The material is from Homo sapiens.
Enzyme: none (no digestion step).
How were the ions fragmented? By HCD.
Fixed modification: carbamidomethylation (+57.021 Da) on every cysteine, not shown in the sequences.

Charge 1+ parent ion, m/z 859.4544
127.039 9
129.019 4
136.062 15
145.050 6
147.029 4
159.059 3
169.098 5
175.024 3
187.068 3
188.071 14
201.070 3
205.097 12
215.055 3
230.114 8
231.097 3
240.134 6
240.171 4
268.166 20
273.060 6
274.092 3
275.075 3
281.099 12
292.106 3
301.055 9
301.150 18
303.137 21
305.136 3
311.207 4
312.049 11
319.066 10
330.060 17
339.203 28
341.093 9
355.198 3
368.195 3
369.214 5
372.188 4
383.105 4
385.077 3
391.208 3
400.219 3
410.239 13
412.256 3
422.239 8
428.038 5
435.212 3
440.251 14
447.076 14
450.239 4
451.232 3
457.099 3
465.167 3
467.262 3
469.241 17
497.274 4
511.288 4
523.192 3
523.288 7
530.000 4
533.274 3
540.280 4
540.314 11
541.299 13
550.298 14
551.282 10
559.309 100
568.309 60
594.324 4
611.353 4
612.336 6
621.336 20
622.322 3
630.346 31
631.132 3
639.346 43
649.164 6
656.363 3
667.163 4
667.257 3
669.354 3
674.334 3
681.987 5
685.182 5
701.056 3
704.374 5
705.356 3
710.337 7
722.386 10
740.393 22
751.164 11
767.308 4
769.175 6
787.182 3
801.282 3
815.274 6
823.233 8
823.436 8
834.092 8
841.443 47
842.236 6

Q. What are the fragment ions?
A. int(AP) 169.10, b2 230.11, int(APA) 240.13, int(PAV) 268.17, b3 301.15, int(APAV) 339.20, int(QAPA) 368.20, int(PAVAT) 440.25, b5-H2O 451.23, b5 469.24, a6 540.31, y6-H2O 541.30, b6-H2O 550.30, b6-NH3 551.28, y6 559.31, b6 568.31, a7 611.35, y7-H2O 612.34, b7-H2O 621.34, b7-NH3 622.32, y7 630.35, b7 639.35, b8-H2O 722.39, b8 740.39, p-H2O 841.44

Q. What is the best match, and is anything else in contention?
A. TQAPAVATT (prob. 99%)

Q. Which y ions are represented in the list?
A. y6 and y7.

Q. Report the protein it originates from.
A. Small ribosomal subunit protein uS5 (RPS2, P15880), residues 285 to 293.

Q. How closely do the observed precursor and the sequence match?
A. The theoretical m/z is 859.4520, which gives an error of +2.8 ppm.

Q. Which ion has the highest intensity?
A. The ion y6 gives the peak at m/z 559.309; it corresponds to the last 6 residues (PAVATT), charge 1+.